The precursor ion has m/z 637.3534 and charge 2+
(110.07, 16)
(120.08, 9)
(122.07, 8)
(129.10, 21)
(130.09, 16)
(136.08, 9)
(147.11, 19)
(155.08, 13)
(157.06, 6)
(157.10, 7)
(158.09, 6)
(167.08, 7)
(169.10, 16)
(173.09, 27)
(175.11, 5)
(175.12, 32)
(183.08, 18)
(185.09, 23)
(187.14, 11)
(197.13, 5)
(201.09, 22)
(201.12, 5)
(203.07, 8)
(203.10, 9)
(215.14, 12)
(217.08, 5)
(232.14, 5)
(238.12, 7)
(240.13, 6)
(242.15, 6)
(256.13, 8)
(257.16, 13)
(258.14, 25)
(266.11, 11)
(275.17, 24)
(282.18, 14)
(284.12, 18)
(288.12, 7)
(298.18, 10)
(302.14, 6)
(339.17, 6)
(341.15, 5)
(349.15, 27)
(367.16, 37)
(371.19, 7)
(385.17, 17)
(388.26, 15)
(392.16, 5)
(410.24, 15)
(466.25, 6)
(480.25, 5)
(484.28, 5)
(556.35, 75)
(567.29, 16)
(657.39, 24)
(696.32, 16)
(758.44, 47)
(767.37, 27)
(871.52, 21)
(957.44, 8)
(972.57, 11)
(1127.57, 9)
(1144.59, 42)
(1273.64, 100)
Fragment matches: 556.35 is y5 | 758.44 is y7 | 173.09 is a2 | 258.14 is y2-NH3 | 275.17 is y2 | 657.39 is y6 | 201.09 is b2 | 129.10 is y1-H2O | 871.52 is y8 | 147.11 is y1 | 284.12 is b3-H2O | 183.08 is b2-H2O | 385.17 is b4-H2O | 130.09 is y1-NH3 | 388.26 is y3 | 410.24 is int. PAIQ | 282.18 is int. PAI | 257.16 is y2-H2O | 972.57 is y9 | 371.19 is int. TTPA | 302.14 is b3
Match: EATTLTTPAIQK
Match confidence: near certain
Mods: none
Chemical formula: C55H96N14O20
Theoretical neutral mass: 1272.6925 Da
Share of listed intensity explained: 44%
Cleavages seen: 9 of 11
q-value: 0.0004

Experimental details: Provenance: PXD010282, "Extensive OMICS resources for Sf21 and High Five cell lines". Species in the dataset: Spodoptera frugiperda and Trichoplusia ni. Digestion protease: trypsin. Fragment peaks have been charge-reduced to 1+ wherever their charge could be determined.